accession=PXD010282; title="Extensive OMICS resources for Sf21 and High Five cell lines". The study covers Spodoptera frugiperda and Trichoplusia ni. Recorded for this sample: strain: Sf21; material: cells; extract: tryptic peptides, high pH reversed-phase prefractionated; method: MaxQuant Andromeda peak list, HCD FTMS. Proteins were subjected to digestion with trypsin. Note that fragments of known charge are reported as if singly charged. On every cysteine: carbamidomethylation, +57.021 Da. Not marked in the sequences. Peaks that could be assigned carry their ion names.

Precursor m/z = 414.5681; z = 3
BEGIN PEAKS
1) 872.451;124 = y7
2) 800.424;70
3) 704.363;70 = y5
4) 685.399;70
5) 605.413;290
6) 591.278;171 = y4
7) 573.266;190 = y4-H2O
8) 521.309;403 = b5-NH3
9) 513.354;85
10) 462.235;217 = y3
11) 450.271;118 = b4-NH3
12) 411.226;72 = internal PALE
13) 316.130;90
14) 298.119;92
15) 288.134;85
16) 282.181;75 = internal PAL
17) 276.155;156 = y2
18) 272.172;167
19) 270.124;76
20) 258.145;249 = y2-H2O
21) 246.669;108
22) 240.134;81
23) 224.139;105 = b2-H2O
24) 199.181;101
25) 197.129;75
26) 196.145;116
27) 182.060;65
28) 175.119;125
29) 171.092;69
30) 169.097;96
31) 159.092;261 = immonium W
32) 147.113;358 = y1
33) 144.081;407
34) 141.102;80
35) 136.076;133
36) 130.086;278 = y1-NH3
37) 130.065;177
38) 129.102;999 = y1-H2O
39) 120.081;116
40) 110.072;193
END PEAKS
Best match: QLKPALEWEK
ID confidence: almost certain
Theoretical neutral mass: 1240.6816 Da
Precursor error: +0.7 ppm
Cleavages seen: 6 of 9
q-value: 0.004
Precursor neutral mass: 1240.682 Da
Termini: one end was not made by the enzyme